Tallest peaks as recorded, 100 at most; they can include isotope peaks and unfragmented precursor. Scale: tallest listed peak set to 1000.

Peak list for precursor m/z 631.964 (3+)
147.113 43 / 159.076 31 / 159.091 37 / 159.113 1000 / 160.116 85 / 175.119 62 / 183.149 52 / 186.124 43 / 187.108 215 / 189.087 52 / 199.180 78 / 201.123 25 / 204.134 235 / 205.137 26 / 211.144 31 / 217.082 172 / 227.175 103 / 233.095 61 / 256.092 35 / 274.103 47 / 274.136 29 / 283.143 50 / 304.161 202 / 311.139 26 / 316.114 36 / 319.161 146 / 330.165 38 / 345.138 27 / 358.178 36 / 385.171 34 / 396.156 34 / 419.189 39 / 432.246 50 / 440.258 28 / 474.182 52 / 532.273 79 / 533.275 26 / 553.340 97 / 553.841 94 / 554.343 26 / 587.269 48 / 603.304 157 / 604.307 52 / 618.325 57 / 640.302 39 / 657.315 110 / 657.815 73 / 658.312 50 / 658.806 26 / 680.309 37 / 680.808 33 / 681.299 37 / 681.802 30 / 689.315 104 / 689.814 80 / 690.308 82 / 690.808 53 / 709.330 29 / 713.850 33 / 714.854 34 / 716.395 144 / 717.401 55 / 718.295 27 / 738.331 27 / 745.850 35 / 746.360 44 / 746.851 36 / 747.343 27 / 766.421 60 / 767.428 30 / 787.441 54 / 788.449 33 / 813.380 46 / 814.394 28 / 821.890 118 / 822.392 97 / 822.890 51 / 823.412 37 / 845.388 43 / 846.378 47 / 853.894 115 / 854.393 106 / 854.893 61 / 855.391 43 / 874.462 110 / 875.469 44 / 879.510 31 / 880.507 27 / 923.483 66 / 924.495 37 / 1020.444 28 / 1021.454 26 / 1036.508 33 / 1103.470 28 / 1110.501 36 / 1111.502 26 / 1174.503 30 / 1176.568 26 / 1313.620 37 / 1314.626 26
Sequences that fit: {"ASDAEIMSSQSALALDER": "confident, 99%"}
PTMs: none
Calculated mass: 1892.8786 Da
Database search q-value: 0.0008
Source protein: Microtubule-associated protein 1B (Map1b, P15205)
Precursor neutral mass: 1892.870 Da
Residues the ladder does not order: A1-S2, M7-Q10
Interpreted peaks: b2 at 159.076; y1 at 175.119; b3-H2O at 256.092; b3 at 274.103; y2 at 304.161; b4 at 345.138; y3 at 419.189; b5 at 474.182; y4 at 532.273; y4 13C at 533.275; b6 at 587.269; y5 at 603.304; y5 13C at 604.307; y6 at 716.395; y6 13C at 717.401; y7 at 787.441; y7 13C at 788.449; y8 at 874.462; y8 13C at 875.469; b10 at 1020.444; b10 13C at 1021.454

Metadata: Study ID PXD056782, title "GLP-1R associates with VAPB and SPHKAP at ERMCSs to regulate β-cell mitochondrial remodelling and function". Species sampled: Rattus norvegicus. Recorded for this sample: material: beta cell line (insulinoma cells); extract: anti-FLAG co-immunoprecipitate, on-bead tryptic digest. Cleavage enzyme: trypsin. Acquisition details: instrument Q Exactive, fragmentation HCD.